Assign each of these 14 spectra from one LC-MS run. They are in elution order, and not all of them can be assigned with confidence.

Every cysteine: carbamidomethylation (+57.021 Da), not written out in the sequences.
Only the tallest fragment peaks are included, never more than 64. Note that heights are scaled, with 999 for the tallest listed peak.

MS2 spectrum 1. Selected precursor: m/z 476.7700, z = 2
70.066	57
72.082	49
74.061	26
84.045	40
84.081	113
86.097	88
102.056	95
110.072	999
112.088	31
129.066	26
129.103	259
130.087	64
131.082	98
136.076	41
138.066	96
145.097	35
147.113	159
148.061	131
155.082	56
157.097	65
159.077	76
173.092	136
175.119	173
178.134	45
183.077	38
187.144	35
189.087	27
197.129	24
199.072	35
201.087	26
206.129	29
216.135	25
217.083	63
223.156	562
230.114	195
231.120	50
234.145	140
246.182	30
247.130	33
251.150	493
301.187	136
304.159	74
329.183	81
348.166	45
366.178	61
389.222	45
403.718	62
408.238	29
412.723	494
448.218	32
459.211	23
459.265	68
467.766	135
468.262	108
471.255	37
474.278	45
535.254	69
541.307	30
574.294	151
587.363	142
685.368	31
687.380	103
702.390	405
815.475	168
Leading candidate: HLDLNGRK - 99%
Elemental formula: C40H69N15O12
Neutral mass: 951.525 Da
Peak labels: y1 = 147.11, y4 = 474.28, y5 = 587.36, y6 = 702.39, y7 = 815.48, y7(2+) = 408.24, b2 = 251.15, b3 = 366.18, b7(2+) = 403.72, y1-H2O = 129.10, y1-NH3 = 130.09, y6-NH3 = 685.37, b3-H2O = 348.17, a2 = 223.16, prec-H2O(2+) = 467.77, prec-NH3(2+) = 468.26, imm. K-NH3 = 84.08, imm. L/I = 86.10, imm. H = 110.07, imm. R-NH3 = 112.09

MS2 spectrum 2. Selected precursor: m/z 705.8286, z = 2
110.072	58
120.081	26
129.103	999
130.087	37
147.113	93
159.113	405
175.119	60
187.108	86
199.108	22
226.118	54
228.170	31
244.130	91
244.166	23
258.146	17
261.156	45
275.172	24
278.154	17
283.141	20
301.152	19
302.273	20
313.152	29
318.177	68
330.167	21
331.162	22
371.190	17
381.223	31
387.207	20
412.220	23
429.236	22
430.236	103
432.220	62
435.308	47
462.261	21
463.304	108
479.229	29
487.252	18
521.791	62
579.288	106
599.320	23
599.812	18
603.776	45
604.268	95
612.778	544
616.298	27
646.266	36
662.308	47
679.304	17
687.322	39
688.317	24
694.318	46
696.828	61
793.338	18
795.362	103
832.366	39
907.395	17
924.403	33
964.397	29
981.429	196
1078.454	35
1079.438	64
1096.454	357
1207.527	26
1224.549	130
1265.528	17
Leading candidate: SVKDGETDFNGNK - 99%
Elemental formula: C58H91N17O24
Neutral mass: 1409.643 Da
Peak labels: y1 = 147.11, y2 = 261.16, y3 = 318.18, y4 = 432.22, y5 = 579.29, y6 = 694.32, y7 = 795.36, y8 = 924.40, y9 = 981.43, y10 = 1096.45, y11 = 1224.55, y11(2+) = 612.78, y12(2+) = 662.31, b2 = 187.11, b5 = 487.25, b6 = 616.30, b8 = 832.37, y1-H2O = 129.10, y1-NH3 = 130.09, y2-NH3 = 244.13, y3-NH3 = 301.15, y9-NH3 = 964.40, y10-H2O = 1078.45, y10-NH3 = 1079.44, y11-NH3 = 1207.53, y11-H2O(2+) = 603.78, y11-NH3(2+) = 604.27, b4-H2O = 412.22, a2 = 159.11, prec-H2O(2+) = 696.83, internal-VK = 228.17, imm. F = 120.08

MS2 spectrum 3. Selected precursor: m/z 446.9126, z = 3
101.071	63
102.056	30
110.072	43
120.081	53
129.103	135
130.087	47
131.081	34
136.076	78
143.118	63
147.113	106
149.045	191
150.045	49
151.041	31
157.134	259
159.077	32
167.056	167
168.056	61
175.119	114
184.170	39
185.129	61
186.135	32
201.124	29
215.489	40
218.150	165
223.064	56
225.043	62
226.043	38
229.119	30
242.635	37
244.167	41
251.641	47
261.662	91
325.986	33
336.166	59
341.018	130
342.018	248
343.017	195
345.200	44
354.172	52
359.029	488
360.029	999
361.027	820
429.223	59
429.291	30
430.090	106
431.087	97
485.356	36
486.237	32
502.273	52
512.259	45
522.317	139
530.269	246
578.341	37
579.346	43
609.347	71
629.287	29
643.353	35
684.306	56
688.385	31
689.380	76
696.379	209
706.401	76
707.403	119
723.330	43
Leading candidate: RTGNTLSSPLHR - 90%
Elemental formula: C55H95N21O18
Neutral mass: 1337.716 Da
Peak labels: y1 = 175.12, y4 = 522.32, y4(2+) = 261.66, y5 = 609.35, y6 = 696.38, b4 = 429.22, b5 = 530.27, b6 = 643.35, b5-H2O = 512.26, a5 = 502.27, imm. H = 110.07

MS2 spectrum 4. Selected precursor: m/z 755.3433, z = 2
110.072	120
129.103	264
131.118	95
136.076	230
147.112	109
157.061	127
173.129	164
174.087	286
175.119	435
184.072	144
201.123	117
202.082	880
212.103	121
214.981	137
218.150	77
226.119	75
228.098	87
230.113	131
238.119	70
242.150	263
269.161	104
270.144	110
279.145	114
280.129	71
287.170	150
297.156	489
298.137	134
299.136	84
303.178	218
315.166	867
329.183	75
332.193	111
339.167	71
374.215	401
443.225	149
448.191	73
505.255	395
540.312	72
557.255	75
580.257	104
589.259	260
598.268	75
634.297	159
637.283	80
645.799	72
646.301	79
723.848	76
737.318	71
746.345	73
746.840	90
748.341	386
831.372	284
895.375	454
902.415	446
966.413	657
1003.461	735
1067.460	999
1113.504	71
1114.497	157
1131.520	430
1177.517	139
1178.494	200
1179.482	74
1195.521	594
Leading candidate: NSLQTAM[Oxidation]NEMAQR - 99%
Elemental formula: C58H100N20O23S2
Neutral mass: 1508.672 Da
Peak labels: y1 = 175.12, y2 = 303.18, y3 = 374.22, y4 = 505.26, y5 = 634.30, y6 = 748.34, y7 = 895.38, y7(2+) = 448.19, y8 = 966.41, y9 = 1067.46, y10 = 1195.52, y10(2+) = 598.27, b2 = 202.08, b3 = 315.17, b4 = 443.23, y7-CH4SO = 831.37, y8-CH4SO = 902.42, y9-CH4SO = 1003.46, y10-CH4SO = 1131.52, y10-H2O = 1177.52, y10-NH3 = 1178.49, y10-H2O(2+) = 589.26, y11-H2O(2+) = 645.80, b2-H2O = 184.07, b3-H2O = 297.16, b3-NH3 = 298.14, a2 = 174.09, a3 = 287.17, prec-H2O(2+) = 746.35, internal-SL-CO = 173.13, internal-SL = 201.12, internal-QT-H2O = 212.10, internal-QT = 230.11, internal-LQ = 242.15, internal-SLQ = 329.18, y11-H2O(2+) 13C = 646.30, prec-H2O(2+) 13C = 746.84

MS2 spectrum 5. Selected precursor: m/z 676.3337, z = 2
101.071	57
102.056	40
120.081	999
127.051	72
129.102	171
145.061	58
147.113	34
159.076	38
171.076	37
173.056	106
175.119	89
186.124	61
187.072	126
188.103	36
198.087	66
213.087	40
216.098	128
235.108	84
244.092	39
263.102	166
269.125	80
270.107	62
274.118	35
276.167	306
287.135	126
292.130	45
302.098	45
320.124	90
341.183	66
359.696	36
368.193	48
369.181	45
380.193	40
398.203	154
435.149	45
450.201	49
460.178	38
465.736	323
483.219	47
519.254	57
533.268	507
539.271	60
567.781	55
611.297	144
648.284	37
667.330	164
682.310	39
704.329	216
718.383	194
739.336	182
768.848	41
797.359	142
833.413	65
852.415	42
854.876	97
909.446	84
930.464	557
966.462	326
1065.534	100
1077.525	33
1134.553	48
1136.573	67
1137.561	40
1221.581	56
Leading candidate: QSAVGGLGYGADTR - 99%
Elemental formula: C56H90N18O21
Neutral mass: 1350.653 Da
Peak labels: y1 = 175.12, y2 = 276.17, y5 = 519.25, y6 = 682.31, y7 = 739.34, y8 = 852.42, y9 = 909.45, y10 = 966.46, y11 = 1065.53, y11(2+) = 533.27, y12 = 1136.57, b2 = 216.10, b3 = 287.14, b9 = 833.41, b2-H2O = 198.09, b3-H2O = 269.13, b3-NH3 = 270.11, b4-H2O = 368.19, b4-NH3 = 369.18, b6-NH3 = 483.22, a1 = 101.07, a2 = 188.10, prec-H2O(2+) = 667.33, internal-GAD = 244.09, internal-YGA = 292.13

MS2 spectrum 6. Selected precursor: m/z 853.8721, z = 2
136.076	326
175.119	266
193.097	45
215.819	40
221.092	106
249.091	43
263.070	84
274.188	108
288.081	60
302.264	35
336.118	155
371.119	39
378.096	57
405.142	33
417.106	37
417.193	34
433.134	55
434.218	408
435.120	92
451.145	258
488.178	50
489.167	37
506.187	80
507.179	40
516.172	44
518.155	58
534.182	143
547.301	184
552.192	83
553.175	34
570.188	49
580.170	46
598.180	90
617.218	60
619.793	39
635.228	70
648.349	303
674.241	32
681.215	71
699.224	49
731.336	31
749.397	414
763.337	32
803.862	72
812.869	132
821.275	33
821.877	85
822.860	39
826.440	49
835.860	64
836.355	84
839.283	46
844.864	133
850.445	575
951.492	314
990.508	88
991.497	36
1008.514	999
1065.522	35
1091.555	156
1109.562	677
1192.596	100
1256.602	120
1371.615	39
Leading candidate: YGDDM[Oxidation]TGTTTTLCVR - 99%
Elemental formula: C68H111N19O28S2
Neutral mass: 1705.730 Da
Peak labels: y1 = 175.12, y2 = 274.19, y3 = 434.22, y4 = 547.30, y5 = 648.35, y6 = 749.40, y7 = 850.45, y8 = 951.49, y9 = 1008.51, y10 = 1109.56, y11 = 1256.60, y12 = 1371.62, b2 = 221.09, b3 = 336.12, b4 = 451.15, b5 = 598.18, b6 = 699.22, y3-NH3 = 417.19, y9-H2O = 990.51, y10-H2O = 1091.56, y11-CH4SO = 1192.60, y11-H2O(2+) = 619.79, y14-H2O(2+) = 763.34, b4-H2O = 433.13, b5-CH4SO = 534.18, b5-H2O = 580.17, b6-CH4SO = 635.23, b6-H2O = 681.22, b8-H2O = 839.28, a2 = 193.10, a5 = 570.19, prec-CH4SO(2+) = 821.88, prec-H2O(2+) = 844.86, internal-M[Oxidation]T = 249.09, internal-DM[Oxidation] = 263.07, internal-GDD = 288.08, internal-DDM[Oxidation] = 378.10, internal-GDDM[Oxidation] = 435.12, imm. Y = 136.08

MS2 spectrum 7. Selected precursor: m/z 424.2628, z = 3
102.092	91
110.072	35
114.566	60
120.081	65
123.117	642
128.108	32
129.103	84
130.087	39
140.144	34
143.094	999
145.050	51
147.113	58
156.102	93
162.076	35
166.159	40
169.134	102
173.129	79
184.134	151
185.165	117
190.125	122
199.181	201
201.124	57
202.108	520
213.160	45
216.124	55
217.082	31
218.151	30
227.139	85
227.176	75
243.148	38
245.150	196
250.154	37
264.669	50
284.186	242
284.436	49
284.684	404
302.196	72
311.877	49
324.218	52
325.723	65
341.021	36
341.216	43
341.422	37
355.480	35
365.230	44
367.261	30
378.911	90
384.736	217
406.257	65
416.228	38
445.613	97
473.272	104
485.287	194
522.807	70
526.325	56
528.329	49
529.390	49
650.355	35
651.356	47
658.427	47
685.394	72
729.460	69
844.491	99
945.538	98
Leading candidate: ILVTDAELIRK - 90%
Elemental formula: C57H103N15O17
Neutral mass: 1269.767 Da
Peak labels: y1 = 147.11, y5 = 658.43, y6 = 729.46, y7 = 844.49, y8 = 945.54, y8(2+) = 473.27, y9(2+) = 522.81, b2 = 227.18, y1-H2O = 129.10, y1-NH3 = 130.09, a2 = 199.18

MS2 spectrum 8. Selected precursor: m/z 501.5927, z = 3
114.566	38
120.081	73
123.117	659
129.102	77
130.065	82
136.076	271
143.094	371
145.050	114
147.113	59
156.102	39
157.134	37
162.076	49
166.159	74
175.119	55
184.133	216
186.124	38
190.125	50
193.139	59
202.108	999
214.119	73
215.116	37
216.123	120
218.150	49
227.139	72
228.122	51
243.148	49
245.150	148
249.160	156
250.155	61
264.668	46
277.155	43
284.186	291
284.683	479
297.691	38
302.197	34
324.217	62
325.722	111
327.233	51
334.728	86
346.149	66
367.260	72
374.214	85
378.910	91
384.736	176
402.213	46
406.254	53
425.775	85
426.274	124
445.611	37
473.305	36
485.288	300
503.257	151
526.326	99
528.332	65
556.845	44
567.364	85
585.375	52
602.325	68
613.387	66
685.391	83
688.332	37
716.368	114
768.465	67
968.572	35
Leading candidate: GGVIM[Oxidation]DVVNVEQAR - 90%
Elemental formula: C62H107N19O22S
Neutral mass: 1501.756 Da
Peak labels: y1 = 175.12, y3 = 374.21, y4 = 503.26, y5 = 602.33, y6 = 716.37, b3 = 214.12, b7 = 688.33, a3 = 186.12

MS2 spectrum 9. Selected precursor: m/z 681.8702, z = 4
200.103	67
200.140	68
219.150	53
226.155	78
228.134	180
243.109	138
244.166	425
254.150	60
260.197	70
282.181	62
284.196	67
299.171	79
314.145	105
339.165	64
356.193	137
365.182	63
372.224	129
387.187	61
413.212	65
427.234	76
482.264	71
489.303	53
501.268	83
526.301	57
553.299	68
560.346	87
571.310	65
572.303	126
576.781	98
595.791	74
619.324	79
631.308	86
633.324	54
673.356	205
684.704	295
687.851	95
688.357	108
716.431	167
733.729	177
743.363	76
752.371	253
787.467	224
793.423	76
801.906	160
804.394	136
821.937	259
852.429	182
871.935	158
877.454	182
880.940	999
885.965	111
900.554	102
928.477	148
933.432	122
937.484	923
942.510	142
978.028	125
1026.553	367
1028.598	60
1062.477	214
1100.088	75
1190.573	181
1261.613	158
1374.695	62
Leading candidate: INQAVFPALQGGPHEHQIAGVATQLK - 99%
Elemental formula: C122H194N36O35
Neutral mass: 2723.452 Da
Peak labels: y2 = 260.20, y4 = 489.30, y5 = 560.35, y7 = 716.43, y8 = 787.47, y9 = 900.55, y15(2+) = 793.42, y16(2+) = 821.94, y17(2+) = 885.97, y18(2+) = 942.51, y19(2+) = 978.03, y20(2+) = 1026.55, y20(3+) = 684.70, y21(2+) = 1100.09, y21(3+) = 733.73, b2 = 228.13, b3 = 356.19, b4 = 427.23, b5 = 526.30, y17-NH3(2+) = 877.45, b3-NH3 = 339.17, a2 = 200.14, internal-QGG = 243.11, internal-PAL = 282.18, internal-QAV = 299.17, internal-NQA = 314.15, internal-NQAV = 413.21
Looks chimeric with: AVIGTVELAKEEMTAEGAPK, charge 3, m/z 682.03; its peaks: y2 = 244.17, b3 = 284.20, y4 = 372.22, y5 = 501.27, y6 = 572.30, y7 = 673.36, y8 = 804.39, y9 = 933.43, y10 = 1062.48, y11 = 1190.57, y12 = 1261.61, y13 = 1374.70

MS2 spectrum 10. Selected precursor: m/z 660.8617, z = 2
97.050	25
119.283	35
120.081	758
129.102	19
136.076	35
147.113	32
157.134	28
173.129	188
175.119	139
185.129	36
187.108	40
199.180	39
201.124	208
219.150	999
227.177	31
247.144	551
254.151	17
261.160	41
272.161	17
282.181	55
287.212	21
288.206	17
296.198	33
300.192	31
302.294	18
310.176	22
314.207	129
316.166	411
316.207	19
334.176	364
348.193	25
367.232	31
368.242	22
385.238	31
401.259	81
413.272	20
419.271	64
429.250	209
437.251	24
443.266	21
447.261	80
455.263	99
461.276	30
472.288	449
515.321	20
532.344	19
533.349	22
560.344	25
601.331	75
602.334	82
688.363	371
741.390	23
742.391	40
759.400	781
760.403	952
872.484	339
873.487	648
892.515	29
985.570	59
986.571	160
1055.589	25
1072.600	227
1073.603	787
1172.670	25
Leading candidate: GSGNLDYIQIIK - 55% / VTVM[Oxidation]LEELLEK with an M+1 precursor - 5%
Neutral mass: 1319.709 Da
Peak labels (first sequence): y1 = 147.11, y7 = 892.52, y1-H2O = 129.10, imm. Y = 136.08
Looks chimeric with: FVSLIASEPSIR, charge 2, m/z 659.87; its peaks: y1 = 175.12, b2 = 247.14, b3 = 334.18, b4 = 447.26, y4 = 472.29, b5 = 560.34, y5 = 601.33, y6 = 688.36, y7 = 759.40, y8 = 872.48, y9 = 985.57, y10 = 1072.60

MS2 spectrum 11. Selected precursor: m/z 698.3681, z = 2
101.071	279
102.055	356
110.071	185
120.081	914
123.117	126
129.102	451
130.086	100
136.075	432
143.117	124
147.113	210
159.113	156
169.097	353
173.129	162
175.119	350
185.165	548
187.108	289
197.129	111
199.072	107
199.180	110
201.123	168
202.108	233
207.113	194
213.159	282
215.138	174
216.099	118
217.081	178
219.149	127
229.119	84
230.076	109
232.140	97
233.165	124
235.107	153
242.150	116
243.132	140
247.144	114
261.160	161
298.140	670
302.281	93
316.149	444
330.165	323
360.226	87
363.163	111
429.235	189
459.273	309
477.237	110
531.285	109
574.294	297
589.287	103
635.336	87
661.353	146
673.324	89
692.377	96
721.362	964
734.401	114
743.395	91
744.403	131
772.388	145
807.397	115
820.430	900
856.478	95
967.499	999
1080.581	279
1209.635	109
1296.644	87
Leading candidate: VSELFVFDNLGR - 99%
Elemental formula: C64H98N16O19
Neutral mass: 1394.722 Da
Peak labels: y1 = 175.12, y2 = 232.14, y5 = 574.29, y6 = 721.36, y7 = 820.43, y8 = 967.50, y9 = 1080.58, y10 = 1209.64, b2 = 187.11, b3 = 316.15, b4 = 429.24, b2-H2O = 169.10, b3-H2O = 298.14, a2 = 159.11, internal-SE-H2O = 199.07, internal-EL-CO = 215.14, internal-SE = 217.08, internal-FV-CO = 219.15, internal-DN = 230.08, internal-LF-CO = 233.17, internal-EL = 243.13, internal-FV = 247.14, internal-LF = 261.16, internal-SEL = 330.17, internal-LFV = 360.23, internal-SELF = 477.24, imm. E = 102.06, imm. F = 120.08

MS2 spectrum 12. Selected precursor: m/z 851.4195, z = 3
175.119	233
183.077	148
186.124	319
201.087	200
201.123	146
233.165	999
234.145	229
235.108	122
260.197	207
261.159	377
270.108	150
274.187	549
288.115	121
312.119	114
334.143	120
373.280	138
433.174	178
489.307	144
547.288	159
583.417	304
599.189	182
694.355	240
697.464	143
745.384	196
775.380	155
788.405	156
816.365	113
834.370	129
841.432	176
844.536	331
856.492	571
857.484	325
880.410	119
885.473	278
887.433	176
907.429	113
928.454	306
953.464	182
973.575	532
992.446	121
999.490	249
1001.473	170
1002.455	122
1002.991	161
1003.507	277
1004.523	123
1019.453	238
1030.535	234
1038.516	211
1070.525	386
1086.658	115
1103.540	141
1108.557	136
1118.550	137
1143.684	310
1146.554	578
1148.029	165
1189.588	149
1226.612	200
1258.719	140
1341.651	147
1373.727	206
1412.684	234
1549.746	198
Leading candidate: FLSEAVDQLHADGVAASFFTGDVR - 99%
Elemental formula: C114H170N30O37
Neutral mass: 2551.237 Da
Peak labels: y1 = 175.12, y2 = 274.19, y5 = 547.29, y6 = 694.36, y7 = 841.43, y8 = 928.45, y9 = 999.49, y10 = 1070.53, y12 = 1226.61, y13 = 1341.65, y14 = 1412.68, y15 = 1549.75, y15(2+) = 775.38, y18(2+) = 953.46, y19(2+) = 1002.99, y20(2+) = 1038.52, y22(2+) = 1146.55, b2 = 261.16, b9 = 1003.51, b23(2+) = 1189.59, y17-NH3(2+) = 887.43, a2 = 233.17, internal-EA-H2O = 183.08, internal-EA = 201.09, internal-LS = 201.12, internal-SF = 235.11

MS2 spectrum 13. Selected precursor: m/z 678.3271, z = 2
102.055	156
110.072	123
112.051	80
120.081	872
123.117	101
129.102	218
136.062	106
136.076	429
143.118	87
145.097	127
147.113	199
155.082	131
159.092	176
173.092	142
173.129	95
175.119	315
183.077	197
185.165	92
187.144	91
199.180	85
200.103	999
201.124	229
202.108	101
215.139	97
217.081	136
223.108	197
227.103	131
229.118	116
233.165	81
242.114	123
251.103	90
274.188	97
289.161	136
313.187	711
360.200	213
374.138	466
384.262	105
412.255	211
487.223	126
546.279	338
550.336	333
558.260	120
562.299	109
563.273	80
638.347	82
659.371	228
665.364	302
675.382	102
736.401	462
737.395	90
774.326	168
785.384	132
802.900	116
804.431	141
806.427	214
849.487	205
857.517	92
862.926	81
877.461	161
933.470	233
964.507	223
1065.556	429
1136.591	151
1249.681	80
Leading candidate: ATSYEEICAAIK - 90%
Elemental formula: C58H94N14O21S
Neutral mass: 1354.640 Da
Peak labels: y1 = 147.11, y5 = 562.30, y6 = 675.38, y7 = 804.43, y8 = 933.47, b2 = 173.09, y1-H2O = 129.10, y4-H2O = 384.26, b2-H2O = 155.08, b3-H2O = 242.11, a2 = 145.10, imm. E = 102.06, imm. Y = 136.08
Looks chimeric with: AQLVPEM[Oxidation]LATDLADYLVR, charge 3, m/z 678.69; its peaks: y1 = 175.12, b2 = 200.10, y2 = 274.19, b3 = 313.19, b4 = 412.26, y4 = 550.34, b6 = 638.35, y5 = 665.36, y6 = 736.40, b7 = 785.38, y7 = 849.49, y8 = 964.51, y9 = 1065.56, y10 = 1136.59, y11 = 1249.68

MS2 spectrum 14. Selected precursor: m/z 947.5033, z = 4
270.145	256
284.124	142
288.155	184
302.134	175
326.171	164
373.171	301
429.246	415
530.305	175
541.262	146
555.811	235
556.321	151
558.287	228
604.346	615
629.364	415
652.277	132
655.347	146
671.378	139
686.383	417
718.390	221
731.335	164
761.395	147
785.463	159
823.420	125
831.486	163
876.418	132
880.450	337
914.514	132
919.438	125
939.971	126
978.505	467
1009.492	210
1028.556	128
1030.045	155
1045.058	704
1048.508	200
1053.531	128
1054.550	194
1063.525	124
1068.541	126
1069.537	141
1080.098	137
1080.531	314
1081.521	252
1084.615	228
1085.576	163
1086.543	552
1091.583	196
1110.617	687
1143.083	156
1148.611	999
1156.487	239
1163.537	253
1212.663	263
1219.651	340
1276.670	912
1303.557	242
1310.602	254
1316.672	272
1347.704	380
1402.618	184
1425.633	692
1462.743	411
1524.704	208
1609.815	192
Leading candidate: YANSGSPTAYVNSAAQLVGKGVISDILPDLVGSLPQGK - 60%
Neutral mass: 3785.984 Da
Peak labels: y4 = 429.25, y6 = 629.36, y7 = 686.38, y11 = 1110.62, y11(2+) = 555.81, b22(2+) = 1068.54

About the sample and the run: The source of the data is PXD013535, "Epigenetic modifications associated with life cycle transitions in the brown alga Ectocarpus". Biological source: Ectocarpus siliculosus. Conditions of this sample: strain: Ec32; material: histones from isolated nuclei; extract: acid-extracted histones, SDS-PAGE gel band, protease digest. Digestion of the proteins employed trypsin. Instrument used: Q Exactive HF-X. Fragmentation used: HCD.